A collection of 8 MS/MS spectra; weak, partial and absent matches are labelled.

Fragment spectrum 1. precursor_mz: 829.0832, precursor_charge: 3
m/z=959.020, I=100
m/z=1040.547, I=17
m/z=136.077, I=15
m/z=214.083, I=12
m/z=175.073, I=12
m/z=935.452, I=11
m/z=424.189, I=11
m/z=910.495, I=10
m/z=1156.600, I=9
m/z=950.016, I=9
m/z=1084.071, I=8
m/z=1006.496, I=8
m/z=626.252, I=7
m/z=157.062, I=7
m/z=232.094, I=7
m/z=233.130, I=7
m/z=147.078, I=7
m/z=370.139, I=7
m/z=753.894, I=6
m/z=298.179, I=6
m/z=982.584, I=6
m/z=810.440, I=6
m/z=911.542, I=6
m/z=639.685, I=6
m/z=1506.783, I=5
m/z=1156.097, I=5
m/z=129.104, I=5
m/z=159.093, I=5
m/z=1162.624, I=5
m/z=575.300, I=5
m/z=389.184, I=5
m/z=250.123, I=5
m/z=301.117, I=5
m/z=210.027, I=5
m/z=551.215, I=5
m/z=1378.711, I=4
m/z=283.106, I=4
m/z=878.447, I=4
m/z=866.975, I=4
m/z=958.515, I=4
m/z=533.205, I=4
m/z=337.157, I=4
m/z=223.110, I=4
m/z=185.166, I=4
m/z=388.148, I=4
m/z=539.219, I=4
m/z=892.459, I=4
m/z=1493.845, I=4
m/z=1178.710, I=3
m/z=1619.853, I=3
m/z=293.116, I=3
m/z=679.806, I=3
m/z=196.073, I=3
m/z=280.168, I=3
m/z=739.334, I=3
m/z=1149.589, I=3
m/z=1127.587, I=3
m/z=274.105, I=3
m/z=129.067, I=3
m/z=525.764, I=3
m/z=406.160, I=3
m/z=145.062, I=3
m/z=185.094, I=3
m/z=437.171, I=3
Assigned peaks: -
Proposed peptide: no confident match
Measured neutral mass: 2484.228 Da

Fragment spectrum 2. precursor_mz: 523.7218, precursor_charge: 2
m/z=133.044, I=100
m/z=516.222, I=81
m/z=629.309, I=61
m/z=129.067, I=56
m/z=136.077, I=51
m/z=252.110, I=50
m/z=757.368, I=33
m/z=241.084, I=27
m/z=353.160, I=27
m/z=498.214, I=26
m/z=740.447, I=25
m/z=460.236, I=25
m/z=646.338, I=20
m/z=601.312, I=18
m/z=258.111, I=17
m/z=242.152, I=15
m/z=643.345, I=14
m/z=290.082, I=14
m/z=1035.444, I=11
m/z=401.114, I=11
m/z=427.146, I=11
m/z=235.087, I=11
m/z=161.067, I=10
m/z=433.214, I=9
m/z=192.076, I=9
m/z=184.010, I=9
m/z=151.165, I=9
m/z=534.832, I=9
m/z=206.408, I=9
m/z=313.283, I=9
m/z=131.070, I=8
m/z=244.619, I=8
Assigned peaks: -
Proposed peptide: unassigned
Measured neutral mass: 1045.429 Da

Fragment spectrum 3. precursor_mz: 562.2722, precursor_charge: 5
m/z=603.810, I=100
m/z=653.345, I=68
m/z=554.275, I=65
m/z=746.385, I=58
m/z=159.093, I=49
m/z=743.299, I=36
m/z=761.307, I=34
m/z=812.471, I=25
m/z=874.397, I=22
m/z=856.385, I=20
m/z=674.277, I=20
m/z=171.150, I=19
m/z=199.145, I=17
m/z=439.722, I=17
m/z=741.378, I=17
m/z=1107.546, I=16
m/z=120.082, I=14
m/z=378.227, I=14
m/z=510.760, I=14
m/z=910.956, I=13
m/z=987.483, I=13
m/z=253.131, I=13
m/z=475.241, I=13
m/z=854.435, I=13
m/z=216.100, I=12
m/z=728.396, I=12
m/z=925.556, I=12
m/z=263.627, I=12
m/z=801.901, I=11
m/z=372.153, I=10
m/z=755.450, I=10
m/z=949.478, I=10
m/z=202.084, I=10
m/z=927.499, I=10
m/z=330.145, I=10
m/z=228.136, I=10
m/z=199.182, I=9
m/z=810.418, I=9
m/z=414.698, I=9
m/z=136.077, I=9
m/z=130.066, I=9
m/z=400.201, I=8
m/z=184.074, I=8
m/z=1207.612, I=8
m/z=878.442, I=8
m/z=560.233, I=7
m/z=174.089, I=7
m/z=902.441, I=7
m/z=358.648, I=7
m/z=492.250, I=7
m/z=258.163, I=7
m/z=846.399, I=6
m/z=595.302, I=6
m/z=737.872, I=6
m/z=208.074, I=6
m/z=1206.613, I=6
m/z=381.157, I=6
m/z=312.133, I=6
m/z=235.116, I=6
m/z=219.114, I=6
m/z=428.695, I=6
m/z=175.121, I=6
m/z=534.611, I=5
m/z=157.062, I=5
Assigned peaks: -
Proposed peptide: unassigned
Measured neutral mass: 2806.325 Da

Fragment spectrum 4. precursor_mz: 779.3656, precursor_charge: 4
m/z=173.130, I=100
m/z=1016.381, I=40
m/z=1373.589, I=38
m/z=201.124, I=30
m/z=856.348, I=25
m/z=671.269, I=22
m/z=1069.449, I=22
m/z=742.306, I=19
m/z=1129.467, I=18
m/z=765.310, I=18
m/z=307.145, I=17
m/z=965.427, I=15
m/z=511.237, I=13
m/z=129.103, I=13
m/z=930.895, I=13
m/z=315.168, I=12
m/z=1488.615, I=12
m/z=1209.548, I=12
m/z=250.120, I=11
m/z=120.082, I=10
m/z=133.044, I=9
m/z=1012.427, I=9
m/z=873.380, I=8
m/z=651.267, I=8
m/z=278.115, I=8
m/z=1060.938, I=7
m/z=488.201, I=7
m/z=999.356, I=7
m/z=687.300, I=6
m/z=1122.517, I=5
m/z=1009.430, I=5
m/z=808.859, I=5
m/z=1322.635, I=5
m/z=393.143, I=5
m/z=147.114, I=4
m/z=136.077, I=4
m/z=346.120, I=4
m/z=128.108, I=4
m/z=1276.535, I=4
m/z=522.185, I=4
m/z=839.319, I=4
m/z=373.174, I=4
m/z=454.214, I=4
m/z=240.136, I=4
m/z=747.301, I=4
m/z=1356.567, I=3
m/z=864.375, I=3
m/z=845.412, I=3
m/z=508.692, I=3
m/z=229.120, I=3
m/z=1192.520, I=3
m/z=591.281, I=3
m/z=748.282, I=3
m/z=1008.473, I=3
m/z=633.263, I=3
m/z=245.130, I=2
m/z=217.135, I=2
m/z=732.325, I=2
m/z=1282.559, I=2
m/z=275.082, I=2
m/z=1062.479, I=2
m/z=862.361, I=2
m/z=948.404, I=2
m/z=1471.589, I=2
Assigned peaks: -
Proposed peptide: unassigned
Measured neutral mass: 3113.433 Da

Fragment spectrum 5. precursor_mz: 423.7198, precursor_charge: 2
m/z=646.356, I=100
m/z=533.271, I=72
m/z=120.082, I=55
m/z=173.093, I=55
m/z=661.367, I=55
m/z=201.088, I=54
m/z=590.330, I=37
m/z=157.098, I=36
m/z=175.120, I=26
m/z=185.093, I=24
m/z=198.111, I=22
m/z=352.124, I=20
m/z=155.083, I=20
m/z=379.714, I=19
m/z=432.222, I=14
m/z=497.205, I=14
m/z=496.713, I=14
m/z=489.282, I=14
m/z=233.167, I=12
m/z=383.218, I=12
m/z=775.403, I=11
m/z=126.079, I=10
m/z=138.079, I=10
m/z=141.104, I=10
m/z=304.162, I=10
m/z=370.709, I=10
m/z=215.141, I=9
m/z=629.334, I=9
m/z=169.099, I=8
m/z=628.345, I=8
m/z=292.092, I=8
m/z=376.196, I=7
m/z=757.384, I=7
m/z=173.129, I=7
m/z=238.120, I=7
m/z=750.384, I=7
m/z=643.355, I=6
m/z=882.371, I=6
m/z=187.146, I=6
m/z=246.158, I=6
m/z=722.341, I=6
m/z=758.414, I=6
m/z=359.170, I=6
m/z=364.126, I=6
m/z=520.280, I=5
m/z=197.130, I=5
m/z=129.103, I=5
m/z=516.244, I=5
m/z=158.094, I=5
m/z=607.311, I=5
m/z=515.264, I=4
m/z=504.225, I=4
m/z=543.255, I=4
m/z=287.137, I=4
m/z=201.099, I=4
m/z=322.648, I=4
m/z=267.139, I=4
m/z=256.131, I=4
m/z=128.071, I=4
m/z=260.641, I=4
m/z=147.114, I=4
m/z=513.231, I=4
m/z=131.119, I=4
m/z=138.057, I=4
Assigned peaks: y1 175.120, y2 304.162, y3 432.222, y4 533.271, y4^2 267.139, y5 646.356, y6 775.403, b2 201.088, y1-NH3 158.094, y2-NH3 287.137, y4-H2O 515.264, y4-NH3 516.244, y5-H2O 628.345, y5-NH3 629.334, y6-H2O 757.384, a2 173.093, int(LT-CO) 187.146, int(LT-H2O) 197.130, int(LT) 215.141
Proposed peptide: AELTQER (0.95)
PTMs: none | Molecular formula: C34H59N11O14 | Precursor mass error: +0.9 ppm | Explained intensity: 43% | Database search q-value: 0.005 | Measured neutral mass: 845.425 Da | Residues the ladder does not order: none

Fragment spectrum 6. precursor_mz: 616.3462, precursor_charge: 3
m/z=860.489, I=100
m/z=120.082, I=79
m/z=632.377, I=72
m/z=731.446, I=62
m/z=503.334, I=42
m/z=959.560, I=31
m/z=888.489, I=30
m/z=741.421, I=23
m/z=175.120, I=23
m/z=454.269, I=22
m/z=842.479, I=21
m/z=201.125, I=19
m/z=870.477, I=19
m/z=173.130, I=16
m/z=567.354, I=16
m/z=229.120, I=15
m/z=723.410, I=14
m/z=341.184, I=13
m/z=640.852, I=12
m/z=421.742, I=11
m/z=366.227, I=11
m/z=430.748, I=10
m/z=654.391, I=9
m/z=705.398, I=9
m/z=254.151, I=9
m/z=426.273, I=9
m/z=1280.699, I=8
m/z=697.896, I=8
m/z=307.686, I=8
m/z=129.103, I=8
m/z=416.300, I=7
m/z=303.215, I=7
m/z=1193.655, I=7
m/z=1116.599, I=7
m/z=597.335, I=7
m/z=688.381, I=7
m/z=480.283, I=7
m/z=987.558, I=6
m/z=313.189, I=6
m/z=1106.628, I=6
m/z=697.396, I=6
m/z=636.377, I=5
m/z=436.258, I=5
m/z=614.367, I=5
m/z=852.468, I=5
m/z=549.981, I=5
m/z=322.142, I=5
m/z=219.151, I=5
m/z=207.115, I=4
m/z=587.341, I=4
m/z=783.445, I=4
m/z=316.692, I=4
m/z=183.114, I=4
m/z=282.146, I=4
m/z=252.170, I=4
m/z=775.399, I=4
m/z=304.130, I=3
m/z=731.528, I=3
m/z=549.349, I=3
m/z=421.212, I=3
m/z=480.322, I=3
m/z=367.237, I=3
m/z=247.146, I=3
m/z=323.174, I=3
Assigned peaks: -
Proposed peptide: no peptide assigned
Measured neutral mass: 1846.017 Da

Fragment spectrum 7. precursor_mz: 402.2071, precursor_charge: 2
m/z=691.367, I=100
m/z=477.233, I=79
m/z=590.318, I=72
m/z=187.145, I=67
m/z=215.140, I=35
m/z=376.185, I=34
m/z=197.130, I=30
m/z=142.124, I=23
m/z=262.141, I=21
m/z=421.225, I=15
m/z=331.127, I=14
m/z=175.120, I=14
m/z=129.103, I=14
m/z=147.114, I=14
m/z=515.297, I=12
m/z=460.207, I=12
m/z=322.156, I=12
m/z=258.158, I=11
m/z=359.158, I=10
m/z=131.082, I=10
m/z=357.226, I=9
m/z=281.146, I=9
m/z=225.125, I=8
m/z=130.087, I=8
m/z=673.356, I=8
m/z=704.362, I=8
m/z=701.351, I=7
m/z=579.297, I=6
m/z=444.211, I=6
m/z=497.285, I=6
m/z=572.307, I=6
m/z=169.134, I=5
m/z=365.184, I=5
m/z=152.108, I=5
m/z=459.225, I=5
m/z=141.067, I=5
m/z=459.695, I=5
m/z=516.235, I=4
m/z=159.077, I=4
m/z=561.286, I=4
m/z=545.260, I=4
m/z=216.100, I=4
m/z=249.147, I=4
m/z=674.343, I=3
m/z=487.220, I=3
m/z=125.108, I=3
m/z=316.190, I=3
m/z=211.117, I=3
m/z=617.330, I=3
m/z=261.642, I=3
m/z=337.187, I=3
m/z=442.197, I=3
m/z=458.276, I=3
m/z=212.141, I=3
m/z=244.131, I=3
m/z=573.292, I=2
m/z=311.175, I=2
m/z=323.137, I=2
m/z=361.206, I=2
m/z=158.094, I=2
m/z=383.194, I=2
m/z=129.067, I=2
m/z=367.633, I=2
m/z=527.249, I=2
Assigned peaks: -
Proposed peptide: none found
Measured neutral mass: 802.400 Da

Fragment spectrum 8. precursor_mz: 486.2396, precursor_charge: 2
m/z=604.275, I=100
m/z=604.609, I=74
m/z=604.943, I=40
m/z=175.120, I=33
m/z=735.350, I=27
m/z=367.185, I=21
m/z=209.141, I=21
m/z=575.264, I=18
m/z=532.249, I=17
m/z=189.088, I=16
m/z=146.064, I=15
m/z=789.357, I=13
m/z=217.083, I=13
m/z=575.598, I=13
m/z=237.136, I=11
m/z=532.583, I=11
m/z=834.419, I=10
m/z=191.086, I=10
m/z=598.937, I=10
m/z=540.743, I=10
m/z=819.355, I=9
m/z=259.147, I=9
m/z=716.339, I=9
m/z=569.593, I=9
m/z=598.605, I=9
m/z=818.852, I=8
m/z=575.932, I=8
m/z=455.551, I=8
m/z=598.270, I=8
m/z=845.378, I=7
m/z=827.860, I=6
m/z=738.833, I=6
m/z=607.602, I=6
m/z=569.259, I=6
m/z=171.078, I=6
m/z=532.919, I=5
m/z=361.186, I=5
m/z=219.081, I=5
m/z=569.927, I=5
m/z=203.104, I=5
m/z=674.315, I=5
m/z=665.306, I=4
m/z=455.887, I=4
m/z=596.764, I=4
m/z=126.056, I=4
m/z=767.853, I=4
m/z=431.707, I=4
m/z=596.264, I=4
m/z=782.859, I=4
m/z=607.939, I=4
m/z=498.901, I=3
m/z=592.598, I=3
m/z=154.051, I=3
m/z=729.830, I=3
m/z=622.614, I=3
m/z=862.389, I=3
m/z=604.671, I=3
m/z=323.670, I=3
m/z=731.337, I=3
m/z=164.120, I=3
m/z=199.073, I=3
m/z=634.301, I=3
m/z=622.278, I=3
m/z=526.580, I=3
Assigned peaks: y1 175.120, y5 634.301, y6 735.350, y7 834.419, b2 237.136, a2 209.141
Proposed peptide: HVTLEC[Carbamidomethyl]GR (0.65)
Measured neutral mass: 970.465 Da

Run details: The biological material was derived from Trichoplusia ni. Conditions of this sample: strain: High Five cells; material: purified recombinant human UBR4/KCMF1/CALM1 complex with copurified insect proteins; extract: HisTrap affinity and size-exclusion purification. The peptides result from digestion with trypsin. Fragment spectra were generated by HCD and measured on Orbitrap Exploris 480.